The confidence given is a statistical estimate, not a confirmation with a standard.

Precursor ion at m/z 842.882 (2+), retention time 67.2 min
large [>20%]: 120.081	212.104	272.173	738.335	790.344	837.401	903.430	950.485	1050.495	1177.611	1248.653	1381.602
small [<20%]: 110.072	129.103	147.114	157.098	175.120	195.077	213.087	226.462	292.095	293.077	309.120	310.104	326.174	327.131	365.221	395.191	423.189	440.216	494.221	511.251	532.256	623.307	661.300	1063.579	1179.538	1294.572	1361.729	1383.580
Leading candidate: VGFSDEFLEEMEPR (0.99)
Mods: none | Molecular formula: C74H109N17O26S | Calculated mass: 1683.7450 Da | Matched intensity: 46% | Cleavages seen: 11 of 13 | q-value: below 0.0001 | Measured neutral mass: 1683.749 Da
What each peak is: imm(F) (120.08); a2 (129.10); b2 (157.10); y1 (175.12); y2 (272.17); y4 (532.26); y5 (661.30); y6 (790.34); y7 (903.43); y8 (1050.50); y9 (1179.54); y10 (1294.57); y11 (1381.60)

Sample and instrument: Enzyme: trypsin. Peptide fragmentation: HCD.